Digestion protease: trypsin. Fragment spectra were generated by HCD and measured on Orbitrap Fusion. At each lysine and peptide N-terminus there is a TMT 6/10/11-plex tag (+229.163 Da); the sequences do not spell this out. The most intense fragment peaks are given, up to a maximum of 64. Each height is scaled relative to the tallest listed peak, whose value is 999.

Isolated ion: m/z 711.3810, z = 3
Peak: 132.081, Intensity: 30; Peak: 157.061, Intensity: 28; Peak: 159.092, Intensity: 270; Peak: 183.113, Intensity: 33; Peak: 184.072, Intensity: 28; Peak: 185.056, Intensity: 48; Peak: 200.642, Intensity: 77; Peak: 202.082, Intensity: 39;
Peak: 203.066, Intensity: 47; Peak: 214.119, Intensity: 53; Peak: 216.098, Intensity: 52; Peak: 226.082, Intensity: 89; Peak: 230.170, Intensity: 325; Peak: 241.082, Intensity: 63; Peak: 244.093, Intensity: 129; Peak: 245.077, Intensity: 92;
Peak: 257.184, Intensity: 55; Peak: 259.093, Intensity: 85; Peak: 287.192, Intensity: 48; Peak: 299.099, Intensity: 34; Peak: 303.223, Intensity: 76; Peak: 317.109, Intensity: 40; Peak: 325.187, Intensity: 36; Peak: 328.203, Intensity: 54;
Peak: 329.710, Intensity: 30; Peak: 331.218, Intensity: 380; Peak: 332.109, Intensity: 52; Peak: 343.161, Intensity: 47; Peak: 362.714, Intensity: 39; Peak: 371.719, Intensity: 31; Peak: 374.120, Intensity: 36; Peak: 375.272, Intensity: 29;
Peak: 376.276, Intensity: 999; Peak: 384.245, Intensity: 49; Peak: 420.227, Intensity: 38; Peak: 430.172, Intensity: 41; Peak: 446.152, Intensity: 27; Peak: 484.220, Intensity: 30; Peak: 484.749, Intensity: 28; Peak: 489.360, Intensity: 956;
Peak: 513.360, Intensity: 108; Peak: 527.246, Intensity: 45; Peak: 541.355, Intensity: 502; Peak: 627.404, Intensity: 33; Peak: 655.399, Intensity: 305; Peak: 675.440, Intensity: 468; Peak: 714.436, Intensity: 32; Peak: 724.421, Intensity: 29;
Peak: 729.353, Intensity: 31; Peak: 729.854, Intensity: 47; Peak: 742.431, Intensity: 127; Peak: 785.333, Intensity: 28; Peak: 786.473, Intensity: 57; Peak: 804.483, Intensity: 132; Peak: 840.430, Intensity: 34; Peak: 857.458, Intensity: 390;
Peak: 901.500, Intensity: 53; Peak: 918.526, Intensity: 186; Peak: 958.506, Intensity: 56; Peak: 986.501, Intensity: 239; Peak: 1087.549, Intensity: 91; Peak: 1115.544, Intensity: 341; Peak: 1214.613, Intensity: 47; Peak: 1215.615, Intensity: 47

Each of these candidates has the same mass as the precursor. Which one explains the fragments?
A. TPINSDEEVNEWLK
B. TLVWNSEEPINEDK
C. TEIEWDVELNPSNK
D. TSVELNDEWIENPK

TPINSDEEVNEWLK (A).

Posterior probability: 0.99
Fragment annotation:
ion	m/z
immonium W	159.092
internal NS-H2O	184.072
internal SD-H2O	185.056
internal NS	202.082
internal SD	203.066
internal VN	214.119
internal NE-CO	216.098
internal NE-H2O	226.082
tag ion	230.170
internal EE-H2O	241.082
internal NE	244.093
internal DE	245.077
internal EE	259.093
internal NSD-H2O	299.099
a1	303.223
internal NSD	317.109
internal PIN	325.187
y3-NH3^2	329.710
b1	331.218
internal SDE	332.109
internal EVN	343.161
internal DEE	374.120
y1	376.276
internal NEW	430.172
internal NSDE	446.152
y2	489.360
a3	513.360
internal PINSD	527.246
b3	541.355
a4	627.404
b4	655.399
y3	675.440
a5	714.436
b5-H2O	724.421
b5	742.431
y4-H2O	786.473
y4	804.483
b6-NH3	840.430
b6	857.458
y5-NH3	901.500
y5	918.526
a7	958.506
b7	986.501
a8	1087.549
b8	1115.544
b9	1214.613
b9 isotope	1215.615